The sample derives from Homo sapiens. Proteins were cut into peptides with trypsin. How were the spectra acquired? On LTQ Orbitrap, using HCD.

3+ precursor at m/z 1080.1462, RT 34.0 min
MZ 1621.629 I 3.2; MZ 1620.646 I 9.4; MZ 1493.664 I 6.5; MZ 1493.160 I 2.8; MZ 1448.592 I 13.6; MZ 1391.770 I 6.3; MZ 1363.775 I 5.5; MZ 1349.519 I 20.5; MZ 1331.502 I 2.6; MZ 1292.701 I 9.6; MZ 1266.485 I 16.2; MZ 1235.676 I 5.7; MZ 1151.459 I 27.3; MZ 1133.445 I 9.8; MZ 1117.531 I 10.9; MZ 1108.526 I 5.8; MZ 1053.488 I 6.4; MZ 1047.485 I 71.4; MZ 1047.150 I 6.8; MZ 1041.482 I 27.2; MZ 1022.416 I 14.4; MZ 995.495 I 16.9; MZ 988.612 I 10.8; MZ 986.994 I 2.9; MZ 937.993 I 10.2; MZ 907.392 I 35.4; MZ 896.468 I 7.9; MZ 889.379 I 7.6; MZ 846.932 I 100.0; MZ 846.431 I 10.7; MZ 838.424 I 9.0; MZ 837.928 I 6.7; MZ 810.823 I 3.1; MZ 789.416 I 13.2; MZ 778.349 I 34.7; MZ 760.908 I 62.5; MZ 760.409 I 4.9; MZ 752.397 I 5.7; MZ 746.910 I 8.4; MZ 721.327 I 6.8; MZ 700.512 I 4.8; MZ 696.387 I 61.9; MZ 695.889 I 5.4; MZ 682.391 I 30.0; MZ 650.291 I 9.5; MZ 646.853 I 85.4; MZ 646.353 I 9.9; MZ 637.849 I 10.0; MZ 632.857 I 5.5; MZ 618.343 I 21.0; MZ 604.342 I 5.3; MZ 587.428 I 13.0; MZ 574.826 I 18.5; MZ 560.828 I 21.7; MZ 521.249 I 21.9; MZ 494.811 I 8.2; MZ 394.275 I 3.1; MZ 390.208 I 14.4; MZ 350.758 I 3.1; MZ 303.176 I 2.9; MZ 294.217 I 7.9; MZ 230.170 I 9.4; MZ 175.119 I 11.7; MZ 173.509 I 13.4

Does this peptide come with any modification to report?
Yes. Present: a TMT 6/10/11-plex tag on the N-terminus, a TMT 6/10/11-plex tag on K1, carbamidomethylation on C6 and phosphorylation on T14.

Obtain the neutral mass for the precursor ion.
The calculation (m/z − 1.00728) × 3 returns 3237.417 Da.

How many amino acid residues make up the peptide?
Its length is 25 residues.

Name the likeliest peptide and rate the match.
{"(+229.16)-K(+229.16)LSSNC(+57.02)SGVEGDVT(+79.97)DEDEGAEMSQR": 0.99}

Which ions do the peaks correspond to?
175.12: y1+, 230.17: tag ion, 294.22: b1++, 303.18: y2+, 350.76: b2++, 390.21: y3+, 394.28: b3++, 494.81: b5++, 521.25: y4+, 574.83: b6++, 587.43: b1+, 618.34: b7++, 637.85: b8-H2O++, 646.85: b8++, 650.29: y5+, 696.39: b9++, 700.51: b2+, 721.33: y6+, 752.40: b10-NH3++, 760.91: b10++, 778.35: y7+, 789.42: b11++, 810.82: y15-H3PO4++, 837.93: b12-H2O++, 838.42: b12-NH3++, 846.93: b12++, 889.38: y8-H2O+, 896.47: b13++, 907.39: y8+, 937.99: b14-H3PO4++, 988.61: b5+, 995.50: b15-H3PO4++, 1022.42: y9+, 1047.49: precursor-H3PO4+++, 1117.53: b17-H3PO4++, 1133.45: y10-H2O+, 1151.46: y10+, 1235.68: b7+, 1266.49: y11+, 1292.70: b8+, 1349.52: y12-H3PO4+, 1363.78: a9+, 1391.77: b9+, 1448.59: y13-H3PO4+, 1620.65: y15-H3PO4+

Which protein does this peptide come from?
Inactive phospholipase C-like protein 2 (PLCL2, Q9UPR0), residues 571 to 595.

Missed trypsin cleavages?
Cleavage was missed after K1, for a total of 1.